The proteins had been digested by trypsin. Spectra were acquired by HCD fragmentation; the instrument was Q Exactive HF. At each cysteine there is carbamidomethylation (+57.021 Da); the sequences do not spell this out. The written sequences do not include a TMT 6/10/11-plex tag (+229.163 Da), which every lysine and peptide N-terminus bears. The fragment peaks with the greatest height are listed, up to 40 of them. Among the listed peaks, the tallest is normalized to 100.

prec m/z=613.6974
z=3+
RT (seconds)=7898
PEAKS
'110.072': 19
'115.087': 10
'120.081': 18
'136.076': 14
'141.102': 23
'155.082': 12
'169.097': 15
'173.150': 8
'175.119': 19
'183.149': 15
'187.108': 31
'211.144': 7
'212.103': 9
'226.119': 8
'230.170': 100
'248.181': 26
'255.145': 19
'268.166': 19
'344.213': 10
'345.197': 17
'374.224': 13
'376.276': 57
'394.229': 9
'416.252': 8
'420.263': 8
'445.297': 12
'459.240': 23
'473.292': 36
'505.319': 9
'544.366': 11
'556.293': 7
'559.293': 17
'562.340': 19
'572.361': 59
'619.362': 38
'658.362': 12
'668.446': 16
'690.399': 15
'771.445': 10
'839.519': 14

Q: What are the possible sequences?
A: {"GSVVPLGVGGPAGGEK": "99%"}

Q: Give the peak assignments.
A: 212.103 internal-GGP, 226.119 internal-GPA, 230.170 cleaved tag, 268.166 internal-PLG, 374.224 b2, 376.276 y1, 394.229 y6 2+, 445.297 a3, 473.292 b3, 505.319 y2, 544.366 a4, 562.340 y3, 572.361 b4, 619.362 y4, 690.399 y5, 839.519 b7

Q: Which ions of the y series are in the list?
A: y1, y2, y3, y4, y5 and y6.

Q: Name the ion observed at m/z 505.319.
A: m/z: 505.319 | Ion: y2 | Description: the last 2 residues (EK), charge 1+

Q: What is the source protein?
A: FAS1 domain-containing protein (EHUX00137_LOCUS24814, A0A7S3WK27), residues 259 to 274; it is shared, with other genes numbering 1.

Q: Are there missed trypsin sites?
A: None present.